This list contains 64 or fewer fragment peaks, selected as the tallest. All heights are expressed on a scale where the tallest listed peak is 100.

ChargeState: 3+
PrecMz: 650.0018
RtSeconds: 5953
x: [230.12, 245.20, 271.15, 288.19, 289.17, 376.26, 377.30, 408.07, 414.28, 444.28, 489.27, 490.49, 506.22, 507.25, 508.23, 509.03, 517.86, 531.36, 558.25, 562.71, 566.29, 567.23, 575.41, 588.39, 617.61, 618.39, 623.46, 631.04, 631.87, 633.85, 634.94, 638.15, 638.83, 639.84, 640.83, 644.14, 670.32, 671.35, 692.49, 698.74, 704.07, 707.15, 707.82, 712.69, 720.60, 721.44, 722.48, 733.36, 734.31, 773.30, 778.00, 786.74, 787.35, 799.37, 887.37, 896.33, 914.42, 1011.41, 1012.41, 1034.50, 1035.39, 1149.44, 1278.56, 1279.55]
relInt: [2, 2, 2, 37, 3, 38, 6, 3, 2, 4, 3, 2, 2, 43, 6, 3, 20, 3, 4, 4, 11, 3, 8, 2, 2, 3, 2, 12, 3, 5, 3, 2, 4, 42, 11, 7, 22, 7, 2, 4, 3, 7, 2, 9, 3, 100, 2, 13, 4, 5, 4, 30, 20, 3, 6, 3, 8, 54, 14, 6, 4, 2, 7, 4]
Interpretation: (tmt)-LTNSQNFDEYMK(tmt)
Match probability: 0.99
Modified residues: a TMT 6/10/11-plex tag on the N-terminus and a TMT 6/10/11-plex tag on K12; Formula: C80[13C]8H136N18[15N]2O27S; Theoretical neutral mass: 1946.9814 Da; Mass error: +1.1 ppm; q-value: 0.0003; Protein's organism: Homo sapiens; Residues whose order the peaks leave open: L1-T2, S4-Q5
Fragment assignments: b10++ = 721.44 | y2 = 507.25 | b9++ = 639.84 | y1 = 376.26 | b11++ = 786.74 | y3 = 670.32 | b7++ = 517.86 | b9-H2O++ = 631.04 | b8-H2O++ = 566.29 | b10-H2O++ or b10-NH3++ = 712.69 | b8++ = 575.41 | y5 = 914.42 | b9 = 1278.56 | y3 isotope = 671.35 | b6 = 887.37 | b7 = 1034.50 | y1 isotope = 377.30 | y2 isotope = 508.23 | b5 = 773.30 | b9 isotope = 1279.55 | b7 isotope = 1035.39 | b3 = 558.25 | b2 = 444.28 | y4 = 799.37 | y6++ = 531.36 | y5-H2O = 896.33 | y2-H2O = 489.27 | b8 = 1149.44 | y7++ = 588.39

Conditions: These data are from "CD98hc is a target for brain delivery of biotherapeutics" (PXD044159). The sample under study is from Homo sapiens. Brain capillaries lysed in DDM buffer, sonicated, reduced/alkylated, TCA-precipitated, LysC/trypsin digested, TMT 10-plex labelled, pooled, high-pH reversed-phase fractionated into 8 fractions; LC-MS2/MS3 on Orbitrap Fusion. Digestion protease: trypsin. Instrument: Orbitrap Fusion (fragmentation by CID). Low-resolution MS/MS; allow 0.5 m/z on fragment masses.